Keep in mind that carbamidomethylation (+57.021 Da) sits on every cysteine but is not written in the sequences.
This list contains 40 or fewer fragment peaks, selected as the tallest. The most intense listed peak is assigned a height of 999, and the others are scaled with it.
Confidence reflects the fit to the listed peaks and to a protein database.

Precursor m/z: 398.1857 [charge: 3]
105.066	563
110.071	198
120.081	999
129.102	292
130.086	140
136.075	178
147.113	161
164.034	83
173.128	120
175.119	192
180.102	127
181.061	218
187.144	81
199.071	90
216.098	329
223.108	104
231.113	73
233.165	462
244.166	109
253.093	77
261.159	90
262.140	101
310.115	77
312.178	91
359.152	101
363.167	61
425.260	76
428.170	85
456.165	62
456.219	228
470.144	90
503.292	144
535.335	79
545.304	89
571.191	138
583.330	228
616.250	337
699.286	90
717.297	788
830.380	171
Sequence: SQFLTCGHDK (99%)
Modifications: only the fixed ones | Calculated mass: 1191.5343 Da | Explained intensity: 64% | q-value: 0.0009 | From protein: Echinoderm microtubule-associated protein-like 1 (EML1, O00423) | Position in protein: 556-565 | Protein's organism: Homo sapiens | Precursor neutral mass: 1191.535 Da | Order taken from the database: S1-Q2, G7-H8
Annotated peaks: 120.081: immonium F | 717.297: y6 | 233.165: internal FL-CO | 616.250: y5 | 216.098: b2 | 129.102: y1-H2O | 456.219: y4 | 110.071: immonium H | 830.380: y7 | 147.113: y1 | 130.086: y1-NH3 | 359.152: y6 2+ | 262.140: y2 | 470.144: internal CGHD | 699.286: y6-H2O | 199.071: b2-NH3 | 261.159: internal FL | 310.115: internal GHD | 253.093: internal HD | 456.165: internal TCGH | 363.167: b3

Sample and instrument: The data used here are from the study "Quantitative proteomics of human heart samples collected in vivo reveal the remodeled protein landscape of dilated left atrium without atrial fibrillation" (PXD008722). Species of origin: Homo sapiens. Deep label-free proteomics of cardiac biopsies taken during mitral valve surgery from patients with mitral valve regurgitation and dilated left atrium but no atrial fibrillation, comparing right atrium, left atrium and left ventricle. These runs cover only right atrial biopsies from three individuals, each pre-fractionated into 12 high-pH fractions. Sample details: material: right atrium biopsy; clinical group: mitral valve regurgitation; fraction: 1. Proteolytic enzyme: trypsin. The instrument was Q Exactive, and the fragmentation method was HCD.